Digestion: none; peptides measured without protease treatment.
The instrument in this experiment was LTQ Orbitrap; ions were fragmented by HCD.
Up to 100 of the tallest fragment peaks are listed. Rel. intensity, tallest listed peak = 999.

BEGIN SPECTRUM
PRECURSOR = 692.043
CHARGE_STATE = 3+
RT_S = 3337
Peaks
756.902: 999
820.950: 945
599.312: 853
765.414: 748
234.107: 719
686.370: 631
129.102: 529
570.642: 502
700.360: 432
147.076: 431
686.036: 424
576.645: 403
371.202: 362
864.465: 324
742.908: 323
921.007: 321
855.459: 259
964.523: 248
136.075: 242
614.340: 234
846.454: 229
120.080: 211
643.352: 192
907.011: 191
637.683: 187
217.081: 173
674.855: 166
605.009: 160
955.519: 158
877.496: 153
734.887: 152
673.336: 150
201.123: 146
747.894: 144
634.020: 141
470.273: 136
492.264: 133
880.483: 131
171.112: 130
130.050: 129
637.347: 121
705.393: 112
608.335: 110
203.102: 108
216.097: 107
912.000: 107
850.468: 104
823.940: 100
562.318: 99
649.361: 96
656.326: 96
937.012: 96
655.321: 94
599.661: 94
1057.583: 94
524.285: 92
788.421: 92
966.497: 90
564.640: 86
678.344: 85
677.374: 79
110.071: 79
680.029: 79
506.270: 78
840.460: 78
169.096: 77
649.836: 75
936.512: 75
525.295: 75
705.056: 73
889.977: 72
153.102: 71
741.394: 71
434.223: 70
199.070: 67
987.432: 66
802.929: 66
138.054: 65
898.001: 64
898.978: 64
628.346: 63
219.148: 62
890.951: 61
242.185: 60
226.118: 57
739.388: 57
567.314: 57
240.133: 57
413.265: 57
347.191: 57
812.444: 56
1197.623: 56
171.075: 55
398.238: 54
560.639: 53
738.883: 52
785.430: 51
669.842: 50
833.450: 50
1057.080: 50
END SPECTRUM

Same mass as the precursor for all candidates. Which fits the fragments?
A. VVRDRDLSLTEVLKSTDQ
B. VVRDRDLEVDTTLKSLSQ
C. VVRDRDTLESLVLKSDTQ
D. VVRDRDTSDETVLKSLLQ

B fits best.

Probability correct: 99%
Annotated peaks:
* 130.05 = y1-NH3
* 147.08 = y1
* 201.12 = int SL
* 203.10 = int TT
* 216.10 = y2-H2O
* 217.08 = y2-NH3
* 234.11 = y2
* 242.19 = int LK
* 347.19 = y3
* 371.20 = b6++
* 434.22 = y4
* 470.27 = b4
* 492.26 = b8++
* 562.32 = y5
* 599.31 = b10++
* 649.84 = b11++
* 686.04 = prec-H2O+++
* 686.37 = prec-NH3+++
* 700.36 = b12++
* 741.39 = b6
* 747.89 = b13-H2O++
* 756.90 = b13++
* 802.93 = y14++
* 820.95 = b14++
* 855.46 = b15-H2O++
* 864.47 = b15++
* 877.50 = y8
* 912.00 = b16-H2O++
* 921.01 = b16++
* 955.52 = b17-H2O++
* 964.52 = b17++
* 966.50 = b8-NH3
* 1197.62 = b10